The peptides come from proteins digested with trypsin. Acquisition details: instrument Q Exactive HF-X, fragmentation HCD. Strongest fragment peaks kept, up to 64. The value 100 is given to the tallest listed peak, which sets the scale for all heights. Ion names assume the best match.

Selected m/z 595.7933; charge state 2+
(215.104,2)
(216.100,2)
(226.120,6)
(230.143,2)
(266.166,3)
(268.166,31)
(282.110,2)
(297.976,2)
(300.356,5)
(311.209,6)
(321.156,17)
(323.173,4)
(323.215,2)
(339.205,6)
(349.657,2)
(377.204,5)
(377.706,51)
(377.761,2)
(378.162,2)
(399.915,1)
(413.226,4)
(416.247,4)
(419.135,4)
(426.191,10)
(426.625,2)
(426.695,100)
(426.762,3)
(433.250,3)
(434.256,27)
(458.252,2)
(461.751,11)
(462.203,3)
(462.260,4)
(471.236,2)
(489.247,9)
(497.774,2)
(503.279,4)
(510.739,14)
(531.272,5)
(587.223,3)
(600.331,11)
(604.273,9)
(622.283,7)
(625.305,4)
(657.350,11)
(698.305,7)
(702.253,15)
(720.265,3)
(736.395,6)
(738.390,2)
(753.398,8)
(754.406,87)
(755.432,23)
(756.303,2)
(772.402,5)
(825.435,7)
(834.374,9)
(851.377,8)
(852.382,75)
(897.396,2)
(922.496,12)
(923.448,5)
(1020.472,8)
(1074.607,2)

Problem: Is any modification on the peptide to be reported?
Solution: Yes. Present: phosphorylation on S8 and a SILAC label on K12.

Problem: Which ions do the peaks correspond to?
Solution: [(266.166, "y2 +DK[+4.0251]"), (434.256, "y4 +PA"), (698.305, "y6 +PS[+79.9663]"), (349.657, "y6^2+"), (852.382, "y8 +PG"), (426.695, "y8^2+"), (1020.472, "y10 +PA"), (510.739, "y10^2+"), (268.166, "b3 +GLP"), (339.205, "b4 +A"), (416.247, "y4-H2O"), (503.279, "y5-H3PO4"), (600.331, "y6-H3PO4"), (657.350, "y7-H3PO4"), (754.406, "y8-H3PO4"), (834.374, "y8-H2O"), (377.706, "y8-H3PO4^2+"), (825.435, "y9-H3PO4"), (413.226, "y9-H3PO4^2+"), (922.496, "y10-H3PO4"), (461.751, "y10-H3PO4^2+"), (311.209, "a4"), (226.120, "APG internal"), (323.173, "PAPG internal"), (419.135, "PGPS[+79.9663] internal"), (587.223, "PAPGPS[+79.9663] internal")]

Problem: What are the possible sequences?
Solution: GLPAPGPS[+79.9663]PADK[+4.0251]
Assignment confidence: 0.99

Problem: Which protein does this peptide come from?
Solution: Actin nucleation-promoting factor WAS (WAS, P42768), residues 214 to 225.

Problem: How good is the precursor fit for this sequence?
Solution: +3.2 ppm, based on a calculated m/z of 595.7914.

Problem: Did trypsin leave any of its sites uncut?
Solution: None were missed.